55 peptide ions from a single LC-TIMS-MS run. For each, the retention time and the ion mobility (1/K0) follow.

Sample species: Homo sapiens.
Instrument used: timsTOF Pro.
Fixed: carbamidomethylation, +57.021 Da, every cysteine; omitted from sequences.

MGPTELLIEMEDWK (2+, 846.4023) RT 97.4 min; 1/K0 = 1.075
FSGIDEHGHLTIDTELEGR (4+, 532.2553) RT 55.7 min; 1/K0 = 0.840
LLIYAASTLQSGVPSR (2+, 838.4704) RT 66.4 min; 1/K0 = 1.145
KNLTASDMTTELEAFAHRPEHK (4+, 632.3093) RT 55.2 min; 1/K0 = 0.892
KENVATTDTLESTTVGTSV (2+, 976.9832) RT 50.8 min; 1/K0 = 1.174
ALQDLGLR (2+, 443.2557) RT 44.9 min; 1/K0 = 0.808
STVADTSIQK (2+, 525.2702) RT 22.3 min; 1/K0 = 0.842
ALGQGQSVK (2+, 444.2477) RT 12.9 min; 1/K0 = 0.801
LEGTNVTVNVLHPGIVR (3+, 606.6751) RT 59.3 min; 1/K0 = 0.882
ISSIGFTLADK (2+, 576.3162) RT 57.8 min; 1/K0 = 0.904
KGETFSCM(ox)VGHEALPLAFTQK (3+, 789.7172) RT 57.8 min; 1/K0 = 0.991
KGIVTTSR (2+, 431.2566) RT 2.0 min; 1/K0 = 0.777
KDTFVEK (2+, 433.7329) RT 4.1 min; 1/K0 = 0.788
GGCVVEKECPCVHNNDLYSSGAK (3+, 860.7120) RT 33.9 min; 1/K0 = 1.009
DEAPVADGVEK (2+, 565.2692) RT 28.6 min; 1/K0 = 0.875
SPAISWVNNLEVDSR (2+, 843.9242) RT 70.2 min; 1/K0 = 1.075
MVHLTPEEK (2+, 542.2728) RT 25.5 min; 1/K0 = 0.894
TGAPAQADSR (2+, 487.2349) RT 4.8 min; 1/K0 = 0.815
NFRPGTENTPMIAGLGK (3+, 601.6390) RT 51.0 min; 1/K0 = 0.785
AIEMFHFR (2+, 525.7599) RT 51.8 min; 1/K0 = 0.882
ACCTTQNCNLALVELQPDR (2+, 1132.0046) RT 60.9 min; 1/K0 = 1.227
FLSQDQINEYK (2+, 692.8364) RT 45.4 min; 1/K0 = 0.977
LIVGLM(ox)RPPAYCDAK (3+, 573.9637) RT 48.5 min; 1/K0 = 0.853
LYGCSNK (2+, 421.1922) RT 5.2 min; 1/K0 = 0.780
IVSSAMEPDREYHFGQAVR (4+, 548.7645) RT 44.3 min; 1/K0 = 0.885
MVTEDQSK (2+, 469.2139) RT 4.1 min; 1/K0 = 0.812
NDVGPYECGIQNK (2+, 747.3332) RT 34.2 min; 1/K0 = 0.993
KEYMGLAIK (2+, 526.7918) RT 37.3 min; 1/K0 = 0.877
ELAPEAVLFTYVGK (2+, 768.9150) RT 88.2 min; 1/K0 = 1.031
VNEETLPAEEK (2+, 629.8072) RT 30.7 min; 1/K0 = 0.932
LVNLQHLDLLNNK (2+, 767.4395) RT 63.5 min; 1/K0 = 1.088
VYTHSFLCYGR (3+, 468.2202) RT 42.1 min; 1/K0 = 0.787
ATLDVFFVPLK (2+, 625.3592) RT 89.9 min; 1/K0 = 0.943
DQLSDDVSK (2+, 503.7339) RT 25.6 min; 1/K0 = 0.836
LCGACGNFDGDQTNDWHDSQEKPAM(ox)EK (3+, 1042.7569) RT 37.1 min; 1/K0 = 1.035
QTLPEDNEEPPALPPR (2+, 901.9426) RT 50.6 min; 1/K0 = 1.094
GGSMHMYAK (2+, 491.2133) RT 11.4 min; 1/K0 = 0.832
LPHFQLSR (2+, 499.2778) RT 41.3 min; 1/K0 = 0.849
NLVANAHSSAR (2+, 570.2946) RT 13.3 min; 1/K0 = 0.895
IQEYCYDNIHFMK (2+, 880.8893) RT 53.7 min; 1/K0 = 1.132
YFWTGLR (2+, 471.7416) RT 60.6 min; 1/K0 = 0.820
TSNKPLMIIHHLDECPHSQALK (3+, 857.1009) RT 41.6 min; 1/K0 = 0.980
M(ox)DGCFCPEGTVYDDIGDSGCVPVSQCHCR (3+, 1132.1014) RT 61.6 min; 1/K0 = 1.072
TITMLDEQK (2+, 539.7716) RT 37.1 min; 1/K0 = 0.882
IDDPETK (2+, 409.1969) RT 14.7 min; 1/K0 = 0.770
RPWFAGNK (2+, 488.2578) RT 23.4 min; 1/K0 = 0.810
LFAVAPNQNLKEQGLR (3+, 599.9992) RT 49.8 min; 1/K0 = 0.873
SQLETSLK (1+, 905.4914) RT 26.3 min; 1/K0 = 1.189
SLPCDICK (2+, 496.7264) RT 32.2 min; 1/K0 = 0.812
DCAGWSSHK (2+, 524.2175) RT 10.8 min; 1/K0 = 0.838
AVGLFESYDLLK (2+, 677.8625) RT 81.7 min; 1/K0 = 0.994
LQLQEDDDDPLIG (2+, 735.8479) RT 71.7 min; 1/K0 = 1.008
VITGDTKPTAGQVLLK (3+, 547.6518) RT 42.3 min; 1/K0 = 0.817
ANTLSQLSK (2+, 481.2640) RT 26.7 min; 1/K0 = 0.824
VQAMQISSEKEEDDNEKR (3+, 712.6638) RT 24.1 min; 1/K0 = 0.927